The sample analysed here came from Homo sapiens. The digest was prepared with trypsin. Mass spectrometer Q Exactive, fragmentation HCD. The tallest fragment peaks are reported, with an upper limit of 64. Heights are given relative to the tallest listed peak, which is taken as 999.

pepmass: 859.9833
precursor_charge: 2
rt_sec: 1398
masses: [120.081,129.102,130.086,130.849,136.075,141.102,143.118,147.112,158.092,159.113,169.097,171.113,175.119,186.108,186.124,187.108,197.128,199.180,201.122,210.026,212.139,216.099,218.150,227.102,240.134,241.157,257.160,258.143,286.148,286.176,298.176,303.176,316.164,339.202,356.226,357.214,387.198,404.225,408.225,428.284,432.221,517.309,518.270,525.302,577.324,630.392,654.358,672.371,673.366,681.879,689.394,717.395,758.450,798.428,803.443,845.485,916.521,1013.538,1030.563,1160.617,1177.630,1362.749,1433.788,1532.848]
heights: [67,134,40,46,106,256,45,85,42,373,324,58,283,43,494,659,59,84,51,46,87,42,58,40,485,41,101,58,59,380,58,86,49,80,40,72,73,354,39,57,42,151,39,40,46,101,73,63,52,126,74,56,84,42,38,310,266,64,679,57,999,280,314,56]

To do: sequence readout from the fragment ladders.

Charge 2+ and m/z 859.9833 put the neutral mass of the precursor at 1717.952 Da.

With water plus a proton (19.018) as the starting point, the y ladder from the C-terminus reads:
y1 175.119: +156.101 = R
y2 303.176: +128.057 = Q
y3 404.225: +101.049 = T
y4 517.309: +113.084 = L/I
y5 630.392: +113.083 = L/I
y6 758.450: +128.058 = Q
y7 845.485: +87.035 = S
y8 916.521: +71.036 = A
y9 1030.563: +114.042 = N
y10 1177.630: +147.067 = F
y11 1362.749: +185.119 = K(+57.02)
y12 1433.788: +71.039 = A
y13 1532.848: +99.060 = V
Subtract the last y ion from the whole peptide (MH+): 186.11 = a gap that may be S + V (this step gives no order)

Here is the b series, read from the N-terminus and starting from a proton (1.007):
b2 187.108: +186.101 = a gap that may be S + V (this step gives no order)
b3 286.176: +99.068 = V
b4 357.214: +71.038 = A
b? 689.394: +332.180 = residues left unassigned
b? 803.443: +114.049 = N

From these steps alone: <gap 186.101>VAK[Carbamidomethyl]FNASQLLTQR. Each L may be isoleucine.

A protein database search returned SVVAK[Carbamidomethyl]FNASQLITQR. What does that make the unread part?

SV weighs 186.100, for the gap of 186.101.
Its calculated mass is 1717.948 Da, and the precursor gives 1717.952.

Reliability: probable
Interpreted peaks: 1177.630 -> y10, 1030.563 -> y9, 187.108 -> b2, 286.176 -> b3, 159.113 -> a2, 404.225 -> y3, 169.097 -> b2-H2O, 1433.788 -> y12, 845.485 -> y7, 175.119 -> y1, 1362.749 -> y11, 916.521 -> y8, 517.309 -> y4, 681.879 -> y11++, 630.392 -> y5, 257.160 -> int(AK[Carbamidomethyl]), 303.176 -> y2, 758.450 -> y6, 339.202 -> b4-H2O, 689.394 -> b6, 387.198 -> y3-NH3, 357.214 -> b4, 120.081 -> imm F, 1013.538 -> y9-NH3, 672.371 -> b6-NH3, 286.148 -> y2-NH3, 171.113 -> int(VA), 1160.617 -> y10-NH3, 1532.848 -> y13, 717.395 -> y12++, 673.366 -> y11-NH3++, 143.118 -> int(VA-CO), 216.099 -> int(SQ), 158.092 -> y1-NH3, 525.302 -> b5-NH3, 356.226 -> int(VAK[Carbamidomethyl]), 518.270 -> int(AK[Carbamidomethyl]FN), 803.443 -> b7